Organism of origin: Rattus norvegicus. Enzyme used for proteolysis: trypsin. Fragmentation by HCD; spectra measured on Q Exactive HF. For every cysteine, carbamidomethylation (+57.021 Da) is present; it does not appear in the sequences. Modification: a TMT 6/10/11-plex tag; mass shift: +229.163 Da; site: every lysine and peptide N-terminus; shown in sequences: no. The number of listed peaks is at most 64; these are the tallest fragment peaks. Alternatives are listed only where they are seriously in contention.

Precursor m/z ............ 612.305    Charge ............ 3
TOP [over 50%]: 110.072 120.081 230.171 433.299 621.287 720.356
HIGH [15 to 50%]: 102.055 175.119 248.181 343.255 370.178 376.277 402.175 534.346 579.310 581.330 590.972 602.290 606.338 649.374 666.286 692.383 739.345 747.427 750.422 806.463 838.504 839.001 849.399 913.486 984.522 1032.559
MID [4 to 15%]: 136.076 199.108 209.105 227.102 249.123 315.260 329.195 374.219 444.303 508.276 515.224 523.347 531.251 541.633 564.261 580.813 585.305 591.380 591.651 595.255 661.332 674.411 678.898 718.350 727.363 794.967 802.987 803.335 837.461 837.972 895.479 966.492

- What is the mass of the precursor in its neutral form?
  1833.893 Da, where the mass equals 3 times (m/z − 1.00728).

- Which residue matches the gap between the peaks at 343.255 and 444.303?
  Peak-to-peak difference 101.048; matches threonine (T), residue mass 101.048.

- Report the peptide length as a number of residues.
  14 residues long.

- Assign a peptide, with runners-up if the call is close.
  * ITFTNPEHASDAM[+15.9949]R: firm

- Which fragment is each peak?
  175.119: y(1) | 595.255: y(5) | 666.286: y(6) | 803.335: y(7) | 402.175: y(7)^2 | 515.224: y(9)^2 | 343.255: b(1) | 444.303: b(2) | 591.380: b(3) | 806.463: b(5) | 1032.559: b(7) | 585.305: b(8)^2 | 329.195: y(3)-CH4SO | 531.251: y(5)-CH4SO | 602.290: y(6)-CH4SO | 739.345: y(7)-CH4SO | 370.178: y(7)-CH4SO^2 | 674.411: b(4)-H2O | 315.260: a(1) | 590.972: prec-CH4SO^3 | 102.055: immonium E | 110.072: immonium H | 120.081: immonium F | 230.171: cleaved tag

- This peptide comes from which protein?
  RNA binding motif protein 3 (Rbm3, A0A8I5ZVH4), residues 52 to 65.